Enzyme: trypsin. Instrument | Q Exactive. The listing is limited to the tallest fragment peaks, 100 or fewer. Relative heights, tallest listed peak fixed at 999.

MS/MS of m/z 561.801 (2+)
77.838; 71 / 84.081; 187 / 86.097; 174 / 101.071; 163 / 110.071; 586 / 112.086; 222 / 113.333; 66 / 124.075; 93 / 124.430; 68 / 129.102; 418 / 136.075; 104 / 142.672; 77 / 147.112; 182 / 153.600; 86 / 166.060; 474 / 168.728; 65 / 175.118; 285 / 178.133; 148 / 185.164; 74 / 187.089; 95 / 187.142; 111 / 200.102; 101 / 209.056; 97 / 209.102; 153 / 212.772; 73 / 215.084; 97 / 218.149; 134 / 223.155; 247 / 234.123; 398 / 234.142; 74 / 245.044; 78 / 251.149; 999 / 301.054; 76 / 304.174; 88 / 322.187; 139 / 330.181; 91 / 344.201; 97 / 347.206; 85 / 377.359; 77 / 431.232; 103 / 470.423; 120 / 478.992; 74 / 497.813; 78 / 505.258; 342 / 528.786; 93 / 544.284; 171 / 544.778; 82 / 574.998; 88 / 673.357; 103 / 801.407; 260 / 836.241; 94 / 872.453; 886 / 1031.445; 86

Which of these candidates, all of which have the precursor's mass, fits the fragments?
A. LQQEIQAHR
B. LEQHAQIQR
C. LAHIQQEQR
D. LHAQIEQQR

Answer: D
b and y ions matched to peaks: 2 for A, 2 for B, 4 for C and 8 for D.

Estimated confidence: near certain, 99%
Explained peaks:
L/I immonium: 86.097
Q immonium: 101.071
H immonium: 110.071
R-NH3 immonium: 112.086
y1: 175.118
internal AQ: 200.102
internal HA: 209.102
a2: 223.155
b2: 251.149
b3-H2O: 304.174
b3: 322.187
y3: 431.232
y8++: 505.258
y5: 673.357
y6: 801.407
y7: 872.453